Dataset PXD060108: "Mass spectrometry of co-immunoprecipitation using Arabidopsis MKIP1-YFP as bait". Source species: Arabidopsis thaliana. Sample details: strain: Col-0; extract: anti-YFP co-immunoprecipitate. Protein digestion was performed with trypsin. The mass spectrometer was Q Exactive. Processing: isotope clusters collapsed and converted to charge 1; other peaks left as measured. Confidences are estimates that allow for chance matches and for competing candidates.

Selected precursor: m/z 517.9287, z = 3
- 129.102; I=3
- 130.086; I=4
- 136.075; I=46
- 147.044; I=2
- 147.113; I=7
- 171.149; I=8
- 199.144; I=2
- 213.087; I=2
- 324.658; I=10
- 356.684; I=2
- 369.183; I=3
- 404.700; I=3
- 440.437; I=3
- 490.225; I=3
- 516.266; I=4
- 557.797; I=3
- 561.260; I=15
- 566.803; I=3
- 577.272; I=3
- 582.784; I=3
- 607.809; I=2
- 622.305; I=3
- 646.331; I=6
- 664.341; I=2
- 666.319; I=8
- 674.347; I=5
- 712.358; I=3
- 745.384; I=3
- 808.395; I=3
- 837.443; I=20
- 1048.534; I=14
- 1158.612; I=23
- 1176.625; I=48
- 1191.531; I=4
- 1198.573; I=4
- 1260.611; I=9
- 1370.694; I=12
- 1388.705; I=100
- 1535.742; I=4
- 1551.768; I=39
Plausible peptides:
- YPDPLIKPNDTIK plus a calcium ion in place of two protons (+37.947 Da), site not determined: tentative
Peak annotations:
- 129.102; I=3 (y_1-H2O)
- 130.086; I=4 (y_1-NH3)
- 136.075; I=46 (imm(Y))
- 147.044; I=2 (unknown)
- 147.113; I=7 (y_1)
- 171.149; I=8 (unknown)
- 199.144; I=2 (unknown)
- 213.087; I=2 (int(PD))
- 324.658; I=10 (unknown)
- 356.684; I=2 (unknown)
- 369.183; I=3 (unknown)
- 404.700; I=3 (unknown)
- 440.437; I=3 (unknown)
- 490.225; I=3 (unknown)
- 516.266; I=4 (unknown)
- 557.797; I=3 (unknown)
- 561.260; I=15 (unknown)
- 566.803; I=3 (unknown)
- 577.272; I=3 (unknown)
- 582.784; I=3 (unknown)
- 607.809; I=2 (unknown)
- 622.305; I=3 (unknown)
- 646.331; I=6 (y_11 2+)
- 664.341; I=2 (unknown)
- 666.319; I=8 (unknown)
- 674.347; I=5 (unknown)
- 712.358; I=3 (unknown)
- 745.384; I=3 (unknown)
- 808.395; I=3 (unknown)
- 837.443; I=20 (unknown)
- 1048.534; I=14 (unknown)
- 1158.612; I=23 (y_10-H2O)
- 1176.625; I=48 (y_10)
- 1191.531; I=4 (b_10)
- 1198.573; I=4 (unknown)
- 1260.611; I=9 (unknown)
- 1370.694; I=12 (y_12-H2O)
- 1388.705; I=100 (y_12)
- 1535.742; I=4 (unknown)
- 1551.768; I=39 (precursor)